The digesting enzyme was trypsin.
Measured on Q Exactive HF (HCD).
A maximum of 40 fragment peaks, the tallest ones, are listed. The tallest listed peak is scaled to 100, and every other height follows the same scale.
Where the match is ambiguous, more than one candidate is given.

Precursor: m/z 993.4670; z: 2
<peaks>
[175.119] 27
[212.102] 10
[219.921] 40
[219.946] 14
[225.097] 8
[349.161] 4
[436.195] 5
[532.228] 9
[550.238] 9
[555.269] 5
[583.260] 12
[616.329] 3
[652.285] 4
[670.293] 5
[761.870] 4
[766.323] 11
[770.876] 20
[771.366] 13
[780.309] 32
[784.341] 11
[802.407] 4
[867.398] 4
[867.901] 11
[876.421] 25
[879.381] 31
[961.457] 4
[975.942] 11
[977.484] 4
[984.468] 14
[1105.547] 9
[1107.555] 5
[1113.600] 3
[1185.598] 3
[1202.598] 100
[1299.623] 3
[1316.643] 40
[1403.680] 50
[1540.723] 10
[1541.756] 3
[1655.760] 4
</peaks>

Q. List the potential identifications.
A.
#1 FSPNHSNPIIVSC[+57.0215]GWDR | 99%

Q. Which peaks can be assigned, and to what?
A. y(1) (175.119); internal-PN (212.102); internal-HS (225.097); internal-PNH (349.161); internal-SPNH (436.195); internal-PNHSN (550.238); a(5) (555.269); b(5) (583.260); b(6)-H2O (652.285); b(6) (670.293); y(13)-H2O 2+ (761.870); b(7)-H2O (766.323); y(13) 2+ (770.876); y(6) (780.309); b(7) (784.341); y(15)-H2O 2+ (867.398); y(15)-NH3 2+ (867.901); y(15) 2+ (876.421); y(7) (879.381); precursor-H2O 2+ (984.468); y(9) (1105.547); b(10) (1107.555); y(10) (1202.598); y(11)-NH3 (1299.623); y(11) (1316.643); y(12) (1403.680); y(13) (1540.723)

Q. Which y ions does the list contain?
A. y1, y6, y7, y9, y10, y11, y12, y13 and y15.

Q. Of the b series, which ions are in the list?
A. b5, b6, b7 and b10.

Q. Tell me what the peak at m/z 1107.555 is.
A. m/z: 1107.555 | Ion: b(10) | Description: the first 10 residues (FSPNHSNPII), charge 1+